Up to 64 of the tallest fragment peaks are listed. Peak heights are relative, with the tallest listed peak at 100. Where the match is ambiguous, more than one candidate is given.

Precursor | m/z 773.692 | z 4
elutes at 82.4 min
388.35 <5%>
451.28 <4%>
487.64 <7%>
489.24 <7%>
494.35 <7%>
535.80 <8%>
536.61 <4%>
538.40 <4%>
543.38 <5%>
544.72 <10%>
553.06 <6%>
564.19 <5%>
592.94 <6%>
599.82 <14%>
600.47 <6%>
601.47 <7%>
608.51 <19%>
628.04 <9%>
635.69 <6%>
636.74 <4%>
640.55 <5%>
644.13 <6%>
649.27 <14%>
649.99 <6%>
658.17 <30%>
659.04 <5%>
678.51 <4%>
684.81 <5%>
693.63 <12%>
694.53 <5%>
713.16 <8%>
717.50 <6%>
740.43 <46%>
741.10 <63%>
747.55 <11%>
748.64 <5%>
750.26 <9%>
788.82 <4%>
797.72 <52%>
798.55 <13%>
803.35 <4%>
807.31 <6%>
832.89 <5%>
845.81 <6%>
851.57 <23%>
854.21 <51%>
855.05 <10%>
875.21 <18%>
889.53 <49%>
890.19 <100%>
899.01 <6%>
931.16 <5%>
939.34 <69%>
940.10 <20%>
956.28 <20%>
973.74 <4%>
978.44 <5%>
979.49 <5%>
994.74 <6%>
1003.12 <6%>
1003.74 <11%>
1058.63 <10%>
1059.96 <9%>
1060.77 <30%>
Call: LIGDAAK(tmtpro)NQVALNPQNTVFDAK(tmtpro)R [99%]
Mods: a TMTpro tag on K7 and a TMTpro tag on K22 | Chemical formula: C124[13C]14H229N35[15N]4O40 | Monoisotopic mass: 3090.7435 Da | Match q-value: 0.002 | Protein: Heat shock 70 kDa protein 1A (HSPA1A, P0DMV8) | Precursor neutral mass: 3090.739 Da | Order not fixed by the main ion series: L1-A5, A6-K7, P14-Q15, N16-D20, A21-R23
Peak labels:
* 544.72 = b8++
* 608.51 = b9++
* 628.04 = y8++
* 658.17 = b10++
* 678.51 = y3
* 693.63 = b11++
* 740.43 = y10++
* 750.26 = b12++
* 797.72 = y11++
* 854.21 = y12++
* 875.21 = y18+++
* 889.53 = y13++
* 939.34 = y14++
* 973.74 = b7
* 1003.12 = y15++
* 1059.96 = y16++

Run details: organism=Homo sapiens. Proteome integral solubility alteration (PISA) thermal stability assays were used to find proteins whose thermostability changes with calcium, across human cell lysate, yeast lysate and mouse mitochondria. In these runs, HEK293T lysates treated with EGTA, calcium, magnesium or calcium plus magnesium were heated over a 42-62 °C gradient, and the soluble fractions were TMTpro-multiplexed and fractionated. Experimental condition: strain: HEK293T; material: cell lysate, soluble fraction after heating; treatment: thermal gradient 42-62 °C (PISA); fraction: 2. The digestion used trypsin. Instrument: Orbitrap Eclipse (fragmentation by CID). Fragment tolerance: 0.5 m/z.